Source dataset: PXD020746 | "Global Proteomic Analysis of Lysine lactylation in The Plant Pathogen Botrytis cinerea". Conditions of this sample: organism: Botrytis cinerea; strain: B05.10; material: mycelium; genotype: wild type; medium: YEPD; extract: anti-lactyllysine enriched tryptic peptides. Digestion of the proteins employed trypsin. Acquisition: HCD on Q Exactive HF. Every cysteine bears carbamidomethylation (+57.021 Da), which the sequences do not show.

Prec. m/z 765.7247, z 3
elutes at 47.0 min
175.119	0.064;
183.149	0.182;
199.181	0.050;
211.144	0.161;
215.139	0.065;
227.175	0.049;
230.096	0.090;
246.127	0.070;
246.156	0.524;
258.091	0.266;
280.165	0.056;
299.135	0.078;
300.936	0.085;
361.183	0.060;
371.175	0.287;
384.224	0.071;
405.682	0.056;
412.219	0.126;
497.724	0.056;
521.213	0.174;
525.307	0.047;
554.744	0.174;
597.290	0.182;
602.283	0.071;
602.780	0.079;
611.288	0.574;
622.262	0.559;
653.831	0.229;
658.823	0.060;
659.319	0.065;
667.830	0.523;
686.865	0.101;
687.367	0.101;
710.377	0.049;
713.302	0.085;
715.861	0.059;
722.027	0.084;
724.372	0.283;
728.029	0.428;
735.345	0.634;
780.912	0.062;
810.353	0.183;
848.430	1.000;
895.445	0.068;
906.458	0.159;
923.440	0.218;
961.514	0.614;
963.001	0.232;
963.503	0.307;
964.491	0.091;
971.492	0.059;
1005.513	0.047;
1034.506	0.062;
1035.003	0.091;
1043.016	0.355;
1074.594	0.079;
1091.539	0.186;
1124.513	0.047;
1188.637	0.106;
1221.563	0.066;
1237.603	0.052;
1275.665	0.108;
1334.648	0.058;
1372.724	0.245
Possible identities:
  IPCLSTNHPSNIILLTCDAR - confident
Chemical formula: C97H163N29O31S2 | Calculated mass: 2294.1511 Da | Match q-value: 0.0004
Assigned peaks: 848.430 is y7+, 735.345 is y6+, 961.514 is y8+, 611.288 is b11++, 622.262 is y5+, 246.156 is y2+, 667.830 is b12++, 728.029 is y19+++, 1043.016 is y18++, 963.503 is y17++ iso1, 371.175 is b3+, 724.372 is b13++, 258.091 is internal PC, 1372.724 is y12+, 963.001 is y17++, 923.440 is b8+, 1091.539 is y19++, 183.149 is a2+, 521.213 is y4+, 211.144 is b2+, 906.458 is y16++, 412.219 is internal PSNI, 1275.665 is y11+, 1188.637 is y10+, 687.367 is y12++ iso1, 686.865 is y12++, 1035.003 is y18-NH3++ iso1, 230.096 is internal PC-CO, 1074.594 is y9+, 602.780 is b11-NH3++, 299.135 is internal PSN, 602.283 is b11-H2O++, 895.445 is a8+, 1221.563 is b11+, 659.319 is b12-NH3++, 215.139 is internal LT, 175.119 is y1+, 1034.506 is y18-NH3++, 780.912 is b14++, 658.823 is b12-H2O++, 361.183 is y3+, 715.861 is b13-NH3++, 1334.648 is b12+, 199.181 is internal II-CO, 227.175 is internal II, 525.307 is internal PSNII